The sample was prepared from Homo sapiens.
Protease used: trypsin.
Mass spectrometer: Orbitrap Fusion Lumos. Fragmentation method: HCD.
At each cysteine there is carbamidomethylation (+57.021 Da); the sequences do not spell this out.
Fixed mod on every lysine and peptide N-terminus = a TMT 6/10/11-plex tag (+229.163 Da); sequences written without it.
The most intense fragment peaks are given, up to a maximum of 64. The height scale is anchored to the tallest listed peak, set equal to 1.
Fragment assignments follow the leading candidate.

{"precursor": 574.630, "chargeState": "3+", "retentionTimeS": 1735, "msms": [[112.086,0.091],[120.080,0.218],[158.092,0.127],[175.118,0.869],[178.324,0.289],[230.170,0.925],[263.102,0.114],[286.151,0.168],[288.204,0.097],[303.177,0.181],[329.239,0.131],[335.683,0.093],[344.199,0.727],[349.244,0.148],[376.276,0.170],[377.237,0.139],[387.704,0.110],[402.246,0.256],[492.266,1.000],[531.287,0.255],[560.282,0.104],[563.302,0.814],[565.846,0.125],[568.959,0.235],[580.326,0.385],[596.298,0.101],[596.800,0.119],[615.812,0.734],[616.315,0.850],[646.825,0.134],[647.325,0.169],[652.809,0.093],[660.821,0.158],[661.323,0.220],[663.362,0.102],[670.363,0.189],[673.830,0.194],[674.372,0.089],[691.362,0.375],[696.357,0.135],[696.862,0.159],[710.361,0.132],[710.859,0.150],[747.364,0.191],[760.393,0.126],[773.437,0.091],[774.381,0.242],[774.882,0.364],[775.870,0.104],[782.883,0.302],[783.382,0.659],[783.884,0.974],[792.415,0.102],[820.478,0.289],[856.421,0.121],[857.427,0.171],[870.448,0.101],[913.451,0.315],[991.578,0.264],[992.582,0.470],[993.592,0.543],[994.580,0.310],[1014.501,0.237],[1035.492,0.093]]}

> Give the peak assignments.
112.086,R-NH3 immonium
120.080,F immonium
158.092,y1-NH3
175.118,y1
230.170,whole tag
286.151,y2-NH3
303.177,y2
335.683,y5-NH3^2
344.199,y5^2
349.244,a1
377.237,b1
402.246,y3
492.266,b2
531.287,y4
563.302,b3
568.959,precursor-NH3^3
596.298,b9^2
596.800,b9^2+i
615.812,y11^2
616.315,y11^2+i
660.821,b10^2
661.323,b10^2+i
663.362,a4
670.363,y5-NH3
691.362,b4
710.361,b11^2
710.859,b11^2+i
774.381,b12^2
774.882,b12^2+i
792.415,b5
856.421,y7-NH3
913.451,y8-NH3
1014.501,y9-NH3
1035.492,b8

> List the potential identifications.
FDAQTGADREVQR, probability 99%

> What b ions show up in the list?
b1, b2, b3, b4, b5, b8, b9, b10, b11 and b12.